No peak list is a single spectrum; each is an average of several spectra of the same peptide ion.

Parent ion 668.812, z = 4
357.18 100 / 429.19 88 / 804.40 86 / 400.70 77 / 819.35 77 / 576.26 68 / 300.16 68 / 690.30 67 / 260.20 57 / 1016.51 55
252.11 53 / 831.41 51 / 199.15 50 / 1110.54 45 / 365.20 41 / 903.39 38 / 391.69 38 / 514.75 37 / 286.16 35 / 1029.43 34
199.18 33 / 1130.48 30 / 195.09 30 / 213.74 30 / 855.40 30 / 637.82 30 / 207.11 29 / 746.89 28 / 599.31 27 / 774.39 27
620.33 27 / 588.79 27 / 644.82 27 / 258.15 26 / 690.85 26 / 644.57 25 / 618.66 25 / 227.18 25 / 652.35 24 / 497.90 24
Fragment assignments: y2 +IK (260.20); b2 +HN (252.11); b3 +L (365.20); b5 +PH (599.31); b5^2 (300.16); b6^2 +N (357.18); b7^2 +S (400.70); b9^2 +LN(deam) (514.75); b11^2 +FV (637.82); y5-NH3^2 (286.16); y11-H3PO4 (1016.51); y16-H3PO4^2 (831.41); b7-H2O^2 (391.69)
Match: HNLPHNSLN(deam)FVFHGGSGST(ph)AQEIK - 0.90
Elemental formula: C114H171N34O39P | Calculated monoisotopic mass: 2671.2180 Da | Intensity explained: 39% | Backbone bonds with an ion: 8 of 23 | Protein match: Fructose-bisphosphate aldolase class 2 (fbaA, P0AB71) | Protein positions: 253-276 | Protein's organism: Escherichia coli | Order taken from the database: H1-N2, P4-H5, L8-N9, F10-V11, F12-E22, I23-K24

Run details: The analysed material came from Escherichia coli. MS/MS fragmentation: HCD.